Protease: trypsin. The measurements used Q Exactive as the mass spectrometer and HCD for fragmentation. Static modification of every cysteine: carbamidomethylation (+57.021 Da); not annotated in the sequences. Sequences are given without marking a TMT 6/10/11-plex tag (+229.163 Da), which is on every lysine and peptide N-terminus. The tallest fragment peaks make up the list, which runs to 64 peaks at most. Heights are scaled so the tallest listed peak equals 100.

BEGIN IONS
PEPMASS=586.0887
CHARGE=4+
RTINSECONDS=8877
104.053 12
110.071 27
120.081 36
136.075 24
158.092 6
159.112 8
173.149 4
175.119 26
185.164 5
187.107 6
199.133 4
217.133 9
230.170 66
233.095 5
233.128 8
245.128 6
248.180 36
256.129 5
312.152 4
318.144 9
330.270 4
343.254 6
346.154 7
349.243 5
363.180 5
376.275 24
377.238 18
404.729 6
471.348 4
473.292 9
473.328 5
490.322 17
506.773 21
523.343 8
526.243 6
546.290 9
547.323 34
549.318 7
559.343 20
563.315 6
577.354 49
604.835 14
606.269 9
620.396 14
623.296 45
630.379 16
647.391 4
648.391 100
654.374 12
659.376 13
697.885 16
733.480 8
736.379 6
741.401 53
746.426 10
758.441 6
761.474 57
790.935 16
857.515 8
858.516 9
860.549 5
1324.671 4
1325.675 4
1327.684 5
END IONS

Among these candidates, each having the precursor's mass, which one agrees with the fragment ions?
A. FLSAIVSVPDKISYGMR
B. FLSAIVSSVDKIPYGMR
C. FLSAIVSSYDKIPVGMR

Option B. Matches (b and y ions) = 12 for A, 18 for B and 12 for C.

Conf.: confident, 99%
Ion assignments:
imm(M) 104.053
imm(F) 120.081
imm(Y) 136.075
y1-NH3 158.092
int(VS-CO) 159.112
y1 175.119
int(VS) 187.107
tag ion 230.170
y5 2+ 312.152
int(PYG) 318.144
y3-NH3 346.154
a1 349.243
y3 363.180
b1 377.238
int(KI) 471.348
int(DK) 473.292
b2 490.322
y4 526.243
y7 2+ 547.323
b3-H2O 559.343
b3 577.354
y8 2+ 604.835
y5-NH3 606.269
a4 620.396
y5 623.296
b4-H2O 630.379
b4 648.391
y9 2+ 654.374
y10 2+ 697.885
a5 733.480
y6 736.379
y11 2+ 741.401
b5 761.474
y12 2+ 790.935
b6 860.549